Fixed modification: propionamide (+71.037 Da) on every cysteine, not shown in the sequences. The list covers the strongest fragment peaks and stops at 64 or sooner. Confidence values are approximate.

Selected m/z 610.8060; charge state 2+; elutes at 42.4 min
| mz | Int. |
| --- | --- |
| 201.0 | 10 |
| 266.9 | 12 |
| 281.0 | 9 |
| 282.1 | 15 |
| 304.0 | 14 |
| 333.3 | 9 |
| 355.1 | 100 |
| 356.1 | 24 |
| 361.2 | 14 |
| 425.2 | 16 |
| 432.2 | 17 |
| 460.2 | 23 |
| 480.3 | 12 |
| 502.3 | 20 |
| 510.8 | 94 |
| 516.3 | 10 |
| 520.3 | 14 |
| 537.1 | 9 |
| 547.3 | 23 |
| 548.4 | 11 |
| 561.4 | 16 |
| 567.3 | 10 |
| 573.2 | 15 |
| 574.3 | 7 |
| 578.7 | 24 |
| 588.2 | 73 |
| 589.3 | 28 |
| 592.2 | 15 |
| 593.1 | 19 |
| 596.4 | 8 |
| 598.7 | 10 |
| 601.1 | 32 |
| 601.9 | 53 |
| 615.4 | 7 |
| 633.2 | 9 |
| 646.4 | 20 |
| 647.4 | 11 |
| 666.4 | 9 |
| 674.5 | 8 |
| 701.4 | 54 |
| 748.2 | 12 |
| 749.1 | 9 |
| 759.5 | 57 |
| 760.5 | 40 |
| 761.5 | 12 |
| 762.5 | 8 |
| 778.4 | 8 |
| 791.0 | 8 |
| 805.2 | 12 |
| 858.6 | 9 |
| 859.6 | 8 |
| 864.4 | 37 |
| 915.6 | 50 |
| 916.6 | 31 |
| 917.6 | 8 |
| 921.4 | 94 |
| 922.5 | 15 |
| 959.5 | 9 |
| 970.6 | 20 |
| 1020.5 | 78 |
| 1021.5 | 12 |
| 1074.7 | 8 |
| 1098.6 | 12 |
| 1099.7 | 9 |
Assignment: VTVGYIYM[Oxidation]MK
Assignment confidence: 50%
Also possible: VTVGYIYMM[Oxidation]K (45%)
Positional isomers that this scan does not fully resolve.
Ion assignments under the best match: 201.0 = b(2), 282.1 = b(3)-H2O, 425.2 = y(3), 502.3 = b(5)-H2O, 510.8 = y(8)²⁺, 520.3 = b(5), 561.4 = y(9)²⁺, 588.2 = y(4), 589.3 = y(4) 13C, 601.9 = p-H2O²⁺, 615.4 = b(6)-H2O, 701.4 = y(5), 778.4 = b(7)-H2O, 864.4 = y(6), 921.4 = y(7), 922.5 = y(7) 13C, 1020.5 = y(8), 1021.5 = y(8) 13C, 1074.7 = b(9)

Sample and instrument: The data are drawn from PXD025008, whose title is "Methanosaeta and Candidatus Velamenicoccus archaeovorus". Conditions of this sample: run type: fraction series; organism: Methanosaeta and Candidatus Velamenicoccus archaeovorus (enrichment culture); material: cells; medium: methanogenic medium with limonene as carbon source; extract: 10 000 S pellet (10kS cells); fraction: gel slice 02. The peptides come from proteins digested with trypsin. Instrument: LTQ Orbitrap Velos, CID. Fragment masses are of low resolution, good to about 0.5 m/z.